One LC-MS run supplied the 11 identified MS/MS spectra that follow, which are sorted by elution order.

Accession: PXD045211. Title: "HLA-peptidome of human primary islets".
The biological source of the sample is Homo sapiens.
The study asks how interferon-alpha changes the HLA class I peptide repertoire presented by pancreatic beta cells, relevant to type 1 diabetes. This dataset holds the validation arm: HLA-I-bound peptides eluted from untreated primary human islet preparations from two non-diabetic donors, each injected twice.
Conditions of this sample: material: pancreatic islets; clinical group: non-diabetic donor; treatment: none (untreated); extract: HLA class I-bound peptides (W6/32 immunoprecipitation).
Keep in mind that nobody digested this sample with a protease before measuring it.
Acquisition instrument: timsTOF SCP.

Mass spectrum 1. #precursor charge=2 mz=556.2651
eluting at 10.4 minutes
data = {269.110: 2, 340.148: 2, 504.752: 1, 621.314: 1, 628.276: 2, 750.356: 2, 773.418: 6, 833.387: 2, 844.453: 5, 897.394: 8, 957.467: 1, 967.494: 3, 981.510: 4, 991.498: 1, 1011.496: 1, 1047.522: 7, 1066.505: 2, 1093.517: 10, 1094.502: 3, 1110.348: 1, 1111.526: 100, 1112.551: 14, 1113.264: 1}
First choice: TIM(+15.99)EHTLNH
Probability: 90%
PTMs: oxidation on M3
Formula: C46H74N14O16S
Peak labels: 621.314: y5 | 628.276: b5 | 750.356: y6 | 833.387: y7-CH4SO | 897.394: y7 | 1111.526: prec

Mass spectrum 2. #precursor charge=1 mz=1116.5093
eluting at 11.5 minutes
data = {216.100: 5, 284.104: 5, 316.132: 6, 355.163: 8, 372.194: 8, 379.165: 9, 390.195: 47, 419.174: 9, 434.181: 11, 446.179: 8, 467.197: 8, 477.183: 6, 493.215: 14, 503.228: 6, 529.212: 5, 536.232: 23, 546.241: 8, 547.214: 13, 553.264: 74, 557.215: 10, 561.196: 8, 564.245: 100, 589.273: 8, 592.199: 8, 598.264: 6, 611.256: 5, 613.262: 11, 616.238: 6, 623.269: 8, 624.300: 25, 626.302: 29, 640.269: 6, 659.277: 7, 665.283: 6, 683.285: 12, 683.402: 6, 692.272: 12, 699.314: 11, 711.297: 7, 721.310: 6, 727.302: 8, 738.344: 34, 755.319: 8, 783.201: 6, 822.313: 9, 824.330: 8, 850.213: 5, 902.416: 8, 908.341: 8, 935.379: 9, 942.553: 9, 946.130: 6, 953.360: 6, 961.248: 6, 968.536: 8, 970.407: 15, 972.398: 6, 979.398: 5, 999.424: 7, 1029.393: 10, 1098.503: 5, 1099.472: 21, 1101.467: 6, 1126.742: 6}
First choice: SQYNAYNEK
Probability: 99%
PTMs: none
Formula: C48H69N13O18
Protein's organism: Homo sapiens
Peak labels: 216.100: b2 | 372.194: y3-H2O | 379.165: b3 | 390.195: y3 | 493.215: b4 | 536.232: y4-NH3 | 546.241: b5-H2O | 547.214: b5-NH3 | 553.264: y4 | 564.245: b5 | 624.300: y5 | 699.314: a6 | 721.310: y6-NH3 | 727.302: b6 | 738.344: y6 | 824.330: b7-NH3 | 953.360: b8-NH3 | 970.407: b8 | 1098.503: prec-H2O | 1099.472: prec-NH3

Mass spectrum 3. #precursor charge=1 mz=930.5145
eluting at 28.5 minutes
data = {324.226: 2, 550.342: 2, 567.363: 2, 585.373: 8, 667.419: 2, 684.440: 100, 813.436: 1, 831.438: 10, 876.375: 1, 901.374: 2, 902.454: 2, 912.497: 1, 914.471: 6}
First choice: MDPIISRV
Probability: 90%
PTMs: none
Formula: C40H71N11O12S
Protein's organism: Homo sapiens
Peak labels: 324.226: internal PII | 567.363: internal PIISR | 667.419: y6-NH3 | 684.440: y6 | 813.436: b7 | 912.497: prec-H2O

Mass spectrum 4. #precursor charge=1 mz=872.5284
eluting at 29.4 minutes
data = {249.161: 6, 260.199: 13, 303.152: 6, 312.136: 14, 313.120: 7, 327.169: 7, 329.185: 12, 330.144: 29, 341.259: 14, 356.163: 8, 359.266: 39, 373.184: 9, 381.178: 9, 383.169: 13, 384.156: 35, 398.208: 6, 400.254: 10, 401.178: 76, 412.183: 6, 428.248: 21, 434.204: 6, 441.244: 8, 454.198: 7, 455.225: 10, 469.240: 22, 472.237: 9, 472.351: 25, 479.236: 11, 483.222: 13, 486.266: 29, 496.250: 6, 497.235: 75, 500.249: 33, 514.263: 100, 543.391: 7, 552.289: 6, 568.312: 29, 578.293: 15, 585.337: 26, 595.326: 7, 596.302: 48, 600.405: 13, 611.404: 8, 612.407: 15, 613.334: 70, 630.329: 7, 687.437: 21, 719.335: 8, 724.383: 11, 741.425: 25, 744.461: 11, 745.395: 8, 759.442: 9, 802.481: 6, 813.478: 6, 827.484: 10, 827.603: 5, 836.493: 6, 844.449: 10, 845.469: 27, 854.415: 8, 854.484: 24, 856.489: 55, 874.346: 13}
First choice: ANSGAIVKL
Probability: 98%
PTMs: none
Formula: C38H69N11O12
Protein's organism: Homo sapiens
Peak labels: 260.199: y2 | 312.136: b4-H2O | 313.120: b4-NH3 | 329.185: internal SGAI | 330.144: b4 | 341.259: y3-H2O | 359.266: y3 | 373.184: a5 | 383.169: b5-H2O | 384.156: b5-NH3 | 401.178: b5 | 472.351: y4 | 486.266: a6 | 496.250: b6-H2O | 497.235: b6-NH3 | 514.263: b6 | 543.391: y5 | 585.337: a7 | 595.326: b7-H2O | 596.302: b7-NH3 | 600.405: y6 | 613.334: b7 | 687.437: y7 | 724.383: b8-NH3 | 741.425: b8

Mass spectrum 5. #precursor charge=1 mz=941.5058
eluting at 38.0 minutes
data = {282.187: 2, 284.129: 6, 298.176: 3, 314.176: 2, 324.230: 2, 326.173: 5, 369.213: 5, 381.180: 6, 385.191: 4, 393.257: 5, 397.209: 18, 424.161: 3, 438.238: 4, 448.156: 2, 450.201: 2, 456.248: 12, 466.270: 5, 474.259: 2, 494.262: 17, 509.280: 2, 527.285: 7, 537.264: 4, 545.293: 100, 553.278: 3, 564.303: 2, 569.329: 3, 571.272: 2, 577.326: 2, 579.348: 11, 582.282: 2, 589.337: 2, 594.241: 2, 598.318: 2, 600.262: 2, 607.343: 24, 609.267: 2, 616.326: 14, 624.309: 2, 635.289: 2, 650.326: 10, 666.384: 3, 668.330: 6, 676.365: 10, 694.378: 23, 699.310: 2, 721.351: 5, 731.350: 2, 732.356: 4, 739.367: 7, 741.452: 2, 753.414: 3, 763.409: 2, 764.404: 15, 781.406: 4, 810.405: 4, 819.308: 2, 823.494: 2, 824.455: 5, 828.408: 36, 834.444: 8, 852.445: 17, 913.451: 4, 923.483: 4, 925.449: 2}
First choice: IPDAPLSSAA
Probability: 99%
PTMs: none
Formula: C41H68N10O15
Protein's organism: Homo sapiens
Peak labels: 284.129: internal PDA | 298.176: a3 | 326.173: b3 | 369.213: a4 | 381.180: internal PDAP | 397.209: b4 | 456.248: internal PLSSA | 466.270: a5 | 494.262: b5 | 527.285: y6-H2O | 545.293: y6 | 579.348: a6 | 589.337: b6-H2O | 598.318: y7-H2O | 607.343: b6 | 616.326: y7 | 666.384: a7 | 676.365: b7-H2O | 694.378: b7 | 731.350: y8 | 753.414: a8 | 763.409: b8-H2O | 781.406: b8 | 810.405: y9-H2O | 824.455: a9 | 828.408: y9 | 834.444: b9-H2O | 852.445: b9 | 923.483: prec-H2O

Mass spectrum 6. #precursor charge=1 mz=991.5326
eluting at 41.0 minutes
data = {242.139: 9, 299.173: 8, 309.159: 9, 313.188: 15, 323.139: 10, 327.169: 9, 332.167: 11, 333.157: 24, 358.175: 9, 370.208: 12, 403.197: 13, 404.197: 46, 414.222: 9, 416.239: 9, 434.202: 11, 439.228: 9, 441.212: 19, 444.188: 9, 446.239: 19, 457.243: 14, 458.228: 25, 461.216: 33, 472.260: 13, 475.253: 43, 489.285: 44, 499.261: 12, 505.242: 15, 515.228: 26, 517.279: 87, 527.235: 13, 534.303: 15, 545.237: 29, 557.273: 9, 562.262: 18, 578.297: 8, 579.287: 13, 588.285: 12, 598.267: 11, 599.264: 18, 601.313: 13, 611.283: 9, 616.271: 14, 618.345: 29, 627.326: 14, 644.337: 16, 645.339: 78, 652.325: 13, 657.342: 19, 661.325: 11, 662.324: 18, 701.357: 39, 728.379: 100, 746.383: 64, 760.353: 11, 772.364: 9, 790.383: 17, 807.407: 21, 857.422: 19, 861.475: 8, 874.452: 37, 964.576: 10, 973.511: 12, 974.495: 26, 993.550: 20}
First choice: ALQGFQTQV
Probability: 99%
PTMs: none
Formula: C44H70N12O14
Protein's organism: Homo sapiens
Peak labels: 299.173: internal LQG | 313.188: b3 | 333.157: internal QGF | 358.175: internal QTQ | 370.208: b4 | 434.202: internal GFQT | 446.239: internal LQGF | 457.243: y4-H2O | 458.228: y4-NH3 | 461.216: internal QGFQ | 475.253: y4 | 489.285: a5 | 499.261: b5-H2O | 505.242: internal FQTQ | 517.279: b5 | 627.326: b6-H2O | 645.339: b6 | 661.325: y6-H2O | 662.324: y6-NH3 | 728.379: b7-H2O | 746.383: b7 | 790.383: y7-NH3 | 807.407: y7 | 857.422: b8-NH3 | 874.452: b8 | 973.511: prec-H2O | 974.495: prec-NH3

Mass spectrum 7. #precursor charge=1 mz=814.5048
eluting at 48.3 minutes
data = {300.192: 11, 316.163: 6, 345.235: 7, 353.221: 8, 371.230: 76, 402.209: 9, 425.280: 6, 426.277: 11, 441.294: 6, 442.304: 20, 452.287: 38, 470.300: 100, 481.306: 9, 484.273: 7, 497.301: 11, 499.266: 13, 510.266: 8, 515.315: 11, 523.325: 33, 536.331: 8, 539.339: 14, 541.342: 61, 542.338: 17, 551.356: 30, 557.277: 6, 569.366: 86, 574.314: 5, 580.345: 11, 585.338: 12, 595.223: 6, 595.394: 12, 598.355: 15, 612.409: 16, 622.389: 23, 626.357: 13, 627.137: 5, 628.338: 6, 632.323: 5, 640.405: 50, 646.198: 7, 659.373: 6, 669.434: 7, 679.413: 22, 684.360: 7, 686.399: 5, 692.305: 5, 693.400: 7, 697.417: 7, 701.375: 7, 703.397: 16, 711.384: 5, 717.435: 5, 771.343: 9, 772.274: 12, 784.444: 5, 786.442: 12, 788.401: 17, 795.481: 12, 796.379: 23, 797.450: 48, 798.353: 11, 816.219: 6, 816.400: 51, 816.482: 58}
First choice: TVVAVVAGV
Probability: 99%
PTMs: none
Formula: C37H67N9O11
Protein's organism: Homo sapiens
Peak labels: 300.192: b3 | 353.221: b4-H2O | 371.230: b4 | 442.304: a5 | 452.287: b5-H2O | 470.300: b5 | 515.315: y6 | 551.356: b6-H2O | 569.366: b6 | 612.409: a7 | 622.389: b7-H2O | 640.405: b7 | 669.434: a8 | 679.413: b8-H2O | 697.417: b8

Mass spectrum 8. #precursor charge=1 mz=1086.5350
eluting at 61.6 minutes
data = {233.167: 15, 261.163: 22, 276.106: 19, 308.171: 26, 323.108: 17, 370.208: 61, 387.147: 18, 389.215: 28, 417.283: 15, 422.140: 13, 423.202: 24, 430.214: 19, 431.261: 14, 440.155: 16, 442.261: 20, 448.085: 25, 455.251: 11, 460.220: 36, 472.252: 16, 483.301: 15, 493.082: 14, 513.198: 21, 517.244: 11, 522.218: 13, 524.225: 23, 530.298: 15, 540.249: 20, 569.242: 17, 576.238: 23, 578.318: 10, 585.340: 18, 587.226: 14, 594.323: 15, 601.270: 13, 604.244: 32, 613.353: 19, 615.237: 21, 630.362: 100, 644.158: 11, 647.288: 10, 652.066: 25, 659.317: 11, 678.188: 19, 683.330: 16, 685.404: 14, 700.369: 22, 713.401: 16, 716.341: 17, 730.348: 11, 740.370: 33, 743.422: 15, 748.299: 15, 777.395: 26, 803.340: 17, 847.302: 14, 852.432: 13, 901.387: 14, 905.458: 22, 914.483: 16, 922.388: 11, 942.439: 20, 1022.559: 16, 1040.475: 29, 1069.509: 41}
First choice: GLAQIFM(+15.99)QY
Probability: 99%
PTMs: oxidation on M7
Formula: C50H75N11O14S
Protein's organism: Homo sapiens
Peak labels: 370.208: b4 | 389.215: internal QIF | 483.301: b5 | 540.249: y4-CH4SO | 587.226: y4-NH3 | 604.244: y4 | 630.362: b6 | 713.401: b7-CH4SO | 777.395: b7 | 852.432: y7-CH4SO | 905.458: b8 | 1069.509: prec-NH3

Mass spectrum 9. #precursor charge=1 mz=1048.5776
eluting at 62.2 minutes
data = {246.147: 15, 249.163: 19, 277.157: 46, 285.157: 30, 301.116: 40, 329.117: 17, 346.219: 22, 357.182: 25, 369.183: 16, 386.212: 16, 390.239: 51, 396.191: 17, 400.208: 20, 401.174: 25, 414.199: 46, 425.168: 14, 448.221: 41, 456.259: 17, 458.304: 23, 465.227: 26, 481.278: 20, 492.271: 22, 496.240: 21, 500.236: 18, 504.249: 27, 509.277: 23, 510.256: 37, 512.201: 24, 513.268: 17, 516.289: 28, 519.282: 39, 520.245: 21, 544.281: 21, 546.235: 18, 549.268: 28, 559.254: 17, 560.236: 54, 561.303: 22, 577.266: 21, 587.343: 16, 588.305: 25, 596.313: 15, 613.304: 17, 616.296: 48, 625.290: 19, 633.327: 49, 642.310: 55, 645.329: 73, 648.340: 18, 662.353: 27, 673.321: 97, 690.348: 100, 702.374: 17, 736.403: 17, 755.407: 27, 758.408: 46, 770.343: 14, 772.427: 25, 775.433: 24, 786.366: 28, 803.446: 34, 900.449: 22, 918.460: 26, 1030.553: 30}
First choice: YLLENGLNL
Probability: 99%
PTMs: none
Formula: C48H77N11O15
Protein's organism: Homo sapiens
Peak labels: 246.147: y2 | 249.163: a2 | 277.157: b2 | 285.157: internal NGL | 301.116: internal ENG | 357.182: internal LEN | 390.239: b3 | 414.199: internal LENG | 513.268: y5-NH3 | 519.282: b4 | 616.296: b5-NH3 | 633.327: b5 | 642.310: y6-NH3 | 662.353: a6 | 673.321: b6-NH3 | 690.348: b6 | 755.407: y7-NH3 | 772.427: y7 | 775.433: a7 | 803.446: b7 | 900.449: b8-NH3 | 1030.553: prec-H2O

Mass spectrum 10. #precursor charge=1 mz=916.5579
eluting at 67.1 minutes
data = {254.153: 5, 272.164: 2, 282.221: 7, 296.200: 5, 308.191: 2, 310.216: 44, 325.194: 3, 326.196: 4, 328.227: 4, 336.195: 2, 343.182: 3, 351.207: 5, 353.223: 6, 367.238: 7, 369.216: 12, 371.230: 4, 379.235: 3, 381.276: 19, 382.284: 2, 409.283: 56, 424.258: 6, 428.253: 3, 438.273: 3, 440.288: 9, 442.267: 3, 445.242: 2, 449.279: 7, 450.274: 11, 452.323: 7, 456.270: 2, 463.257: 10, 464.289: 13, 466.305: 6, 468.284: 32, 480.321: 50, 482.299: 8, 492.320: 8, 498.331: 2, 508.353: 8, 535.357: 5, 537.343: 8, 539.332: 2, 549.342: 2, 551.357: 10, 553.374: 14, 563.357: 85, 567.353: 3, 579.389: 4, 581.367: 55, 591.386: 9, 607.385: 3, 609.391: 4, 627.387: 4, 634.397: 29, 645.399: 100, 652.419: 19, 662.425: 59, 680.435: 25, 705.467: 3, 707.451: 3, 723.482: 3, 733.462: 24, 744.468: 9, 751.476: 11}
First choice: ATVPVIVAF
Probability: 99%
PTMs: none
Formula: C45H73N9O11
Protein's organism: Homo sapiens
Peak labels: 272.164: b3 | 296.200: internal VPV | 310.216: internal PVI | 336.195: y3 | 351.207: b4-H2O | 369.216: b4 | 409.283: internal VPVI | 440.288: a5 | 449.279: y4 | 450.274: b5-H2O | 468.284: b5 | 480.321: internal PVIVA | 553.374: a6 | 563.357: b6-H2O | 581.367: b6 | 645.399: y6 | 662.425: b7-H2O | 680.435: b7 | 723.482: a8 | 733.462: b8-H2O | 744.468: y7 | 751.476: b8

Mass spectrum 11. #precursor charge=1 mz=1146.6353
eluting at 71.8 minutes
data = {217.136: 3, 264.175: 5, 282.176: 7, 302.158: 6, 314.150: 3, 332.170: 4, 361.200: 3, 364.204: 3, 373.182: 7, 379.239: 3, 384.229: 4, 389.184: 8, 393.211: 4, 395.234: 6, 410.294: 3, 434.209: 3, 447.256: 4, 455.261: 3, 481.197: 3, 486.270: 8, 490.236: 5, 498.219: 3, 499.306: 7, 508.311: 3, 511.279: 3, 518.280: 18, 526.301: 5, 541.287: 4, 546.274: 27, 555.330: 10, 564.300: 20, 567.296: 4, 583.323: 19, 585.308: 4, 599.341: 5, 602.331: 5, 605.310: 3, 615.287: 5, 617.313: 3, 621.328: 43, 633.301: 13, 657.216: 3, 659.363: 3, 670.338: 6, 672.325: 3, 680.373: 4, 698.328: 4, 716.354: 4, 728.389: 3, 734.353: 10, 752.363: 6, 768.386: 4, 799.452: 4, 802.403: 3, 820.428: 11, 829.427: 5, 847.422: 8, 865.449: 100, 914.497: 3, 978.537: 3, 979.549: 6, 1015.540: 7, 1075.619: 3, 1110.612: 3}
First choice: APLPFGPFSTL
Probability: 99%
PTMs: none
Formula: C57H83N11O14
Protein's organism: Homo sapiens
Peak labels: 282.176: b3 | 379.239: b4 | 389.184: internal GPFS | 455.261: internal PLPF | 508.311: b5-H2O | 526.301: b5 | 546.274: y5-H2O | 555.330: a6 | 564.300: y5 | 583.323: b6 | 621.328: y6 | 633.301: internal PFGPFS | 680.373: b7 | 768.386: y7 | 847.422: y8-H2O | 865.449: y8 | 914.497: b9 | 978.537: y9 | 1015.540: b10 | 1075.619: y10